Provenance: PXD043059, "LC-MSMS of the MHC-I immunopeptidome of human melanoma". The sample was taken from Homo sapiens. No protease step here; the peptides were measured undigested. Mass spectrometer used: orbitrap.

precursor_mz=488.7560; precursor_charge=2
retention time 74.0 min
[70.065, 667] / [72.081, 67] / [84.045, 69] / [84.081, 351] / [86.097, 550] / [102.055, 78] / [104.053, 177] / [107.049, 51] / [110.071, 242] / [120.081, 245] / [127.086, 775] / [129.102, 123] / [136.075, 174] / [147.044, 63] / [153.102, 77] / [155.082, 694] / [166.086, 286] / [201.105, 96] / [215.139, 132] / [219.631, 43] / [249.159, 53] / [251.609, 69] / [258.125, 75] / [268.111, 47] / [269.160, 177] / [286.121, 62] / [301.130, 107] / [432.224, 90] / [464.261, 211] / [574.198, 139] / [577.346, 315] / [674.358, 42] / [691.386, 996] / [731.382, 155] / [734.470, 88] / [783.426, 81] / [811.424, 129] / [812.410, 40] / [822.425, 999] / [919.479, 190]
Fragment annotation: y1 +F 166.086, y4 +RAA 464.261, y5 +L 577.346, y6 +N 691.386, y7 +M 822.425, y8 +P 919.479, b2 +GP 155.082, b3 +M 286.121, b8 811.424, y6-NH3 674.358, b3-H2O 268.111, a2 127.086, a3 258.125, a8 783.426, Imm-P 70.065, Imm-L/I 86.097, Imm-M 104.053, Imm-F 120.081
Top hit: GPMNLRAAF, 99%
Modifications: none; Formula: C43H69N13O11S; Mass error: +1.5 ppm; Matched intensity: 72%; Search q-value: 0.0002; Source protein: Transmembrane protein 177 (TMEM177, Q53S58); Residues: 196-204; Protein's organism: Homo sapiens; Neutral mass: 975.497 Da; Stretches of unproven order: R6-A8